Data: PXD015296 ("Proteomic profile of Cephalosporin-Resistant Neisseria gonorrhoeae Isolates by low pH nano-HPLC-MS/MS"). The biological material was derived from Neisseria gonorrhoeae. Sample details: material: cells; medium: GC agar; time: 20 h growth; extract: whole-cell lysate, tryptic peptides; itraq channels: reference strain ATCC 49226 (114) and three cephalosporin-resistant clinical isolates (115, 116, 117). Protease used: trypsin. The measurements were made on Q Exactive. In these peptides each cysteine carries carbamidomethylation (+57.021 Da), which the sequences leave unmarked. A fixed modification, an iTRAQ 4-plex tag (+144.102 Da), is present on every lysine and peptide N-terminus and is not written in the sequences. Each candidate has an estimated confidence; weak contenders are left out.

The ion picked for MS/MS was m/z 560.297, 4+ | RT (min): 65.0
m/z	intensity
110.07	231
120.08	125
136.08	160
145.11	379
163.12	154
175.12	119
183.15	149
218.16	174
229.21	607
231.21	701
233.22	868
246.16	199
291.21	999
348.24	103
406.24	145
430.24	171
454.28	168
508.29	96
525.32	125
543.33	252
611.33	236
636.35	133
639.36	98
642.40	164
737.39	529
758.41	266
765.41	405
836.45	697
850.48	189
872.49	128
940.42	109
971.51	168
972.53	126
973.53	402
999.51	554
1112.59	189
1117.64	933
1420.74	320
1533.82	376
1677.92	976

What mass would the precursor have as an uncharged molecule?
2237.159 Da. Working: subtract the proton mass 1.00728 from the m/z, then multiply by 4.

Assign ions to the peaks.
y1+ +K = 291.21; y2+ +Y = 454.28; y3+ +A = 525.32; y4+ +N = 639.36; b6+ = 765.41; b7+ +A = 836.45; b8+ +Y = 999.51; b9+ +I = 1112.59; y3-NH3+ = 508.29; a8+ = 971.51; H immonium = 110.07; Y immonium = 136.08; intact tag = 145.11

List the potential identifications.
LGGQHQAYIVEQMNAYK
How sure: 99%